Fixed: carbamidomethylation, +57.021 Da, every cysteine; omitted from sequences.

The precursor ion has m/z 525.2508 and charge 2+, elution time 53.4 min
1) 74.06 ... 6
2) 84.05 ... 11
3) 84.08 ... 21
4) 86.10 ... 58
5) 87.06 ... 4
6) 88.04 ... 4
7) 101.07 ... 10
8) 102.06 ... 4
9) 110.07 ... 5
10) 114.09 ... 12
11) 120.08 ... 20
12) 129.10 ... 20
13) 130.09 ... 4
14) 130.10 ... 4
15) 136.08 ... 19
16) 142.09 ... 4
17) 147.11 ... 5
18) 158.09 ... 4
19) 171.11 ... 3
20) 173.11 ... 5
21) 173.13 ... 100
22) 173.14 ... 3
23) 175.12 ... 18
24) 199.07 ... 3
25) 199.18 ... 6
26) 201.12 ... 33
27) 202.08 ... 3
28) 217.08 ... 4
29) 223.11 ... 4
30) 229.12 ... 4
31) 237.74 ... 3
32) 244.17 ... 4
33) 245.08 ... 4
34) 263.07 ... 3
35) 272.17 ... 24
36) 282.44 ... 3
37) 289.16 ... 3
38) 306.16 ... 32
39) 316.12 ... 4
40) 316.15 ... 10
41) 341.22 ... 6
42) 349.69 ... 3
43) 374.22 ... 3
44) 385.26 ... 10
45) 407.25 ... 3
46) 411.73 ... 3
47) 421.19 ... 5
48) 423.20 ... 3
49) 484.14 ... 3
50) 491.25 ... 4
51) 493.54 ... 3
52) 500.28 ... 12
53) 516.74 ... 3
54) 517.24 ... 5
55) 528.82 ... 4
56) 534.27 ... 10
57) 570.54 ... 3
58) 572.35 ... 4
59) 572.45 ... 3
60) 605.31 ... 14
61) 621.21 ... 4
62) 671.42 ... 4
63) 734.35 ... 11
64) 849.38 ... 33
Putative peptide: SLDEAIDMR
Certainty: 0.99
Elemental formula: C42H72N12O17S; Monoisotopic mass: 1048.4859 Da; Backbone bonds with an ion: 7 of 8; Protein: E3 ubiquitin-protein ligase MSL2 (MSL2, Q9HCI7); Location: 566-574; Organism: Homo sapiens; Observed mass: 1048.487 Da
Peak identities: y1 +R 175.12 | y2 +M 306.16 | y3 +D 421.19 | y4 +I 534.27 | y5 +A 605.31 | y6 +E 734.35 | y7 +D 849.38 | b2 +SL 201.12 | b3 +D 316.15 | y1-NH3 158.09 | y4-NH3 517.24 | a2 173.13 | prec-NH3 2+ 516.74 | DE-CO internal 217.08 | LD internal 229.12 | DE internal 245.08 | DEA internal 316.12 | imm. E-H2O 84.05 | imm. L/I 86.10 | imm. D 88.04 | imm. E 102.06

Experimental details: The specimen is from Homo sapiens. Conditions of this sample: treatment: SP1 motif DNA; method: label-free; reduction/alkylation: TCEP and MMTS. The protein sample was treated with trypsin for digestion. Spectra were acquired by HCD fragmentation.